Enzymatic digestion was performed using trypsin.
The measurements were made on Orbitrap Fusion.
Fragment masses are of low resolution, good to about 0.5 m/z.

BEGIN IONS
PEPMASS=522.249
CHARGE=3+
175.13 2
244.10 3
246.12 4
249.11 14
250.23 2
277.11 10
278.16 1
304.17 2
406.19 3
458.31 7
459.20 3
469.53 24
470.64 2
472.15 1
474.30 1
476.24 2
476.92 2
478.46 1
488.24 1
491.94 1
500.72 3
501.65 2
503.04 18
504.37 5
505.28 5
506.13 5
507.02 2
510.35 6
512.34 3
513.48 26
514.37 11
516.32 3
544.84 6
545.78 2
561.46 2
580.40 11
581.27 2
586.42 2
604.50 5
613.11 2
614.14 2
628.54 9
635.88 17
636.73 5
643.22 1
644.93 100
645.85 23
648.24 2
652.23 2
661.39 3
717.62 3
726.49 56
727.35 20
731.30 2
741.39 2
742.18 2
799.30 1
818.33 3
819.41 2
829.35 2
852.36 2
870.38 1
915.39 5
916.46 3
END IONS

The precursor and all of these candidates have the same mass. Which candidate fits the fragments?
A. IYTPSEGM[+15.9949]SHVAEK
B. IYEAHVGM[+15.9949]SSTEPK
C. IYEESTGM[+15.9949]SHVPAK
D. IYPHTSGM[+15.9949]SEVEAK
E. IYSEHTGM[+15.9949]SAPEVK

Result: B, IYEAHVGM[+15.9949]SSTEPK. Ion types: b and y; matched: 4 for A, 18 for B, 6 for C, 4 for D and 6 for E.

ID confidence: 99%
Ion assignments:
| m/z | ion |
|---|---|
| 244.10 | y2 +PK |
| 561.46 | y5 +STE |
| 648.24 | y6 +S |
| 476.24 | y9(2+) +VGM[+15.9949] |
| 544.84 | y10(2+) +H |
| 580.40 | y11(2+) +A |
| 644.93 | y12(2+) +E |
| 726.49 | y13(2+) +Y |
| 277.11 | b2 +IY |
| 406.19 | b3 +E |
| 503.04 | b9(2+) |
| 661.39 | b12(2+) +STE |
| 635.88 | y12-18(2+) |
| 249.11 | a2 |